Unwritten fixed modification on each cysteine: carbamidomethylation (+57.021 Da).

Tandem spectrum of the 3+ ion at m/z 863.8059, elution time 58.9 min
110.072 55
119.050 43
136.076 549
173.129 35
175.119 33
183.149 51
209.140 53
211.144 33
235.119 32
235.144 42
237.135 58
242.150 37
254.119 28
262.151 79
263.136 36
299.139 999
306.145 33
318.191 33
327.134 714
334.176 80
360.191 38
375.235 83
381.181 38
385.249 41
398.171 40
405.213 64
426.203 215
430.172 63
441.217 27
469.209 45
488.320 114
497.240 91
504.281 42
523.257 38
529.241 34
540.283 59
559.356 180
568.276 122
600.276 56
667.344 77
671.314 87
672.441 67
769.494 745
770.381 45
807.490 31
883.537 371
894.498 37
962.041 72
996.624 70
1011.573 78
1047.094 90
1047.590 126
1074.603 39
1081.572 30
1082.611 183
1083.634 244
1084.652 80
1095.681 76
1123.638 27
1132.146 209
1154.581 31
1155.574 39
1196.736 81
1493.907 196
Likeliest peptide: YYVAAVYEHPSILSLNPLALISR (confidence 0.99)
Calculated mass: 2588.4003 Da
Matched intensity: 81%
Cleavages seen: 16 of 22
Taxon: Homo sapiens
Ion assignments: 175.119 y_1 +R, 262.151 y_2 +S, 375.235 y_3 +I, 488.320 y_4 +L, 559.356 y_5 +A, 672.441 y_6 +L, 769.494 y_7 +P, 385.249 y_7 2+, 883.537 y_8 +N, 996.624 y_9 +L, 1196.736 y_11 +LS, 1493.907 y_14 +PSI, 962.041 y_17 2+ +YEH, 1011.573 y_18 2+ +V, 1047.094 y_19 2+ +A, 1082.611 y_20 2+ +A, 1132.146 y_21 2+ +V, 327.134 b_2 +YY, 426.203 b_3 +V, 497.240 b_4 +A, 568.276 b_5 +A, 667.344 b_6 +V, 1123.638 y_21-NH3 2+, 299.139 a_2, 540.283 a_5, 183.149 internal-PL-CO, 211.144 internal-PL, 235.119 internal-HP, 242.150 internal-VAA, 334.176 internal-YVA, 405.213 internal-YVAA, 430.172 internal-YEH, 529.241 internal-VYEH, 110.072 immonium H, 136.076 immonium Y, 1047.590 y_19 2+ isotope

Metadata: Material from Homo sapiens was analysed. Fragmentation | HCD.